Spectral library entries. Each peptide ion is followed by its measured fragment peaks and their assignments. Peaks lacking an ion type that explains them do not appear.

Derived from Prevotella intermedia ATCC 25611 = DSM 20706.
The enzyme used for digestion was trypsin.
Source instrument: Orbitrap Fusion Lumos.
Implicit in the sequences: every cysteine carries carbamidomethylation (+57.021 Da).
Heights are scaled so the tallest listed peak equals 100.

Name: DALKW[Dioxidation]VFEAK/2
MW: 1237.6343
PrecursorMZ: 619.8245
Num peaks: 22
86.0961 33 Imm-L/I
120.0804 20 Imm-F
129.1020 100 y1-H2O
130.0860 17 y1-NH3
147.1126 32 y1
159.0762 12 a2
187.0712 22 b2
200.1392 9 y2-H2O
218.1500 41 y2
242.1864 14 internal LK
300.1552 9 b3
329.1824 12 y3-H2O
347.1714 7 internal KW[Dioxidation]
347.1928 8 y3
470.2512 9 y7^2+
494.2614 19 y4
593.3300 37 y5
646.3213 10 b5
745.3909 7 b6
793.3893 15 y6-H2O
811.3998 34 y6
939.4936 17 y7
Chance of being right: 0.90

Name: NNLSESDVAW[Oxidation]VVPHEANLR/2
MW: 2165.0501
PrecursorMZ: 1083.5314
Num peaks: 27
175.1186 9 y1
212.0662 7 b2-NH3
229.0928 39 b2
235.1186 6 internal PH
325.1505 6 b3-NH3
342.1773 20 b3
429.2095 5 b4
473.2836 15 y4
540.2431 4 b5-H2O
602.3266 5 y5
739.3913 10 y6
760.3120 6 b7
819.4119 9 y7-NH3
836.4384 100 y7
842.3575 4 b8-NH3
935.5072 28 y8
1034.5768 16 y9
1218.6393 20 y10-H2O
1236.6493 23 y10
1290.6709 4 y11-NH3
1307.6877 27 y11
1406.7548 10 y12
1521.7797 7 y13
1608.8156 11 y14
1737.8628 4 y15
1738.8621 6 y15 isotope
1824.8899 8 y16
Chance of being right: 0.90

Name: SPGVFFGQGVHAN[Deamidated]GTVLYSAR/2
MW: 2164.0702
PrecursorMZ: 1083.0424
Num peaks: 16
120.0803 11 Imm-F
136.0757 15 Imm-Y
175.1186 35 y1
185.0925 13 b2
242.1137 35 b3
313.1869 30 a4
341.1806 19 b4
496.2509 18 y4
866.4729 100 y8
981.4998 51 y9
1052.5399 49 y10
1113.5371 18 b11
1189.5958 47 y11
1345.6810 30 y13
1346.6821 31 y13 isotope
1530.7727 22 y15
Chance of being right: 0.99